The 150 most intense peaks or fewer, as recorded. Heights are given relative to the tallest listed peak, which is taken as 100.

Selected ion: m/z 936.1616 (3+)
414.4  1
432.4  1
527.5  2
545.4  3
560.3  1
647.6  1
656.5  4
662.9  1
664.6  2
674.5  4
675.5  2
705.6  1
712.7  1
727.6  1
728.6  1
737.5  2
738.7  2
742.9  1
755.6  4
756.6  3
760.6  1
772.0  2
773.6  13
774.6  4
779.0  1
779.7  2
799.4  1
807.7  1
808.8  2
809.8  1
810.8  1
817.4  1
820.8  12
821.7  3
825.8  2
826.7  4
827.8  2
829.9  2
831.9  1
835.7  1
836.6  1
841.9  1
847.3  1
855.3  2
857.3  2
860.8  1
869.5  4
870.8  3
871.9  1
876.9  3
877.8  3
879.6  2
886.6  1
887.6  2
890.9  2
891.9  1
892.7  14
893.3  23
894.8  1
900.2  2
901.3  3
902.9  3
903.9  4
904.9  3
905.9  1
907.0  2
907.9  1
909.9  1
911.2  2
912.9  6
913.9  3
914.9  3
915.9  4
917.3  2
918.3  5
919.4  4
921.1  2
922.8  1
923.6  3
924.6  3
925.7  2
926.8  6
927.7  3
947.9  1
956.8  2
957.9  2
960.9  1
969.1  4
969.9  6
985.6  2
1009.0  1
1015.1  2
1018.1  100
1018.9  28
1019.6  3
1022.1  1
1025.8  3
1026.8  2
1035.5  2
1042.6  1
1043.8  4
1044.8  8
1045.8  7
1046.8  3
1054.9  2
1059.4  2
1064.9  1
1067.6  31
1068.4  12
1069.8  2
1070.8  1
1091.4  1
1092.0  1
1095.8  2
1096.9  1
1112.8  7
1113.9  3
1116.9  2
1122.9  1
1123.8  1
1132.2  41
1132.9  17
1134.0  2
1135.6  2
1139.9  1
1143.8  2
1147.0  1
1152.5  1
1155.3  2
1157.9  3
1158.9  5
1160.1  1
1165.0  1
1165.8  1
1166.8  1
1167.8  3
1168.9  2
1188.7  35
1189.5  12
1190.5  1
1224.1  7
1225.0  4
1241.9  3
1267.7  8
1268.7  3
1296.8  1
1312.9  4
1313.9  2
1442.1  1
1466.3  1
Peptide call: SGESALEVPIAIRPTSETVMYPIFAK [0.99]
PTMs: none
Mass error: +0.3 ppm
Matched intensity: 12%
Residues whose order the peaks leave open: S1-L6, I10-I12, R13-K26
Peak assignments:
820.8 y14++
969.1 y17++
1067.6 y19++
545.4 b6
674.5 b7
773.6 b8
1167.8 b12
675.5 b7 isotope
774.6 b8 isotope
1168.9 b12 isotope

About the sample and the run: Source organism: Selaginella moellendorffii. The digest was prepared with trypsin. Instrument | Orbitrap Fusion Lumos. The fragment scans are low resolution (about ±0.5 m/z).